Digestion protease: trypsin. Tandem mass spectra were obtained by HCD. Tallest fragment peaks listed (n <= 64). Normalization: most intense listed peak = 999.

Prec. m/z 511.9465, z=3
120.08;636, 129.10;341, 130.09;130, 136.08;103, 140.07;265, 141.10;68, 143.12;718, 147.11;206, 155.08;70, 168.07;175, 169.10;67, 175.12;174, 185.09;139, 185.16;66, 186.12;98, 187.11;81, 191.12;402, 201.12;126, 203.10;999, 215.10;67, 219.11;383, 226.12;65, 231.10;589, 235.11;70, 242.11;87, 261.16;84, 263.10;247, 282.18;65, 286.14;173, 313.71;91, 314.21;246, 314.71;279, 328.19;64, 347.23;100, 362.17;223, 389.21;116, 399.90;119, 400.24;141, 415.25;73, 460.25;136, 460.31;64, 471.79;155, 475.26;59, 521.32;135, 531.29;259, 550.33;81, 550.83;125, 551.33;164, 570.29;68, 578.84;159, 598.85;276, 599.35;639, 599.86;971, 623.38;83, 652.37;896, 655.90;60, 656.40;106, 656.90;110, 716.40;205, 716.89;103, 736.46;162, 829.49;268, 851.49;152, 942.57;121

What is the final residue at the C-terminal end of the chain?
K (lysine).

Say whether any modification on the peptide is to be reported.
Yes, the peptide bears carbamidomethylation on K8.

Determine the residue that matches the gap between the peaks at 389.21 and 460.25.
For a gap of 71.04, the match is alanine (A), with residue mass 71.04.

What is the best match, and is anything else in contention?
TEFDVILK[+57.0215]AAGANK
Confidence: 90%

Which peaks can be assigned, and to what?
y1+ = 147.11, y2+ = 261.16, y4+ = 389.21, y5+ = 460.25, y6+ = 531.29, y7+ = 716.40, y8+ = 829.49, y8++ = 415.25, y9+ = 942.57, y9++ = 471.79, y10++ = 521.32, y11++ = 578.84, y12++ = 652.37, y13++ = 716.89, b2+ = 231.10, y1-H2O+ = 129.10, y1-NH3+ = 130.09, a2+ = 203.10, internal-DVI = 328.19, internal-FDV = 362.17, internal-FDVI = 475.26, immonium F = 120.08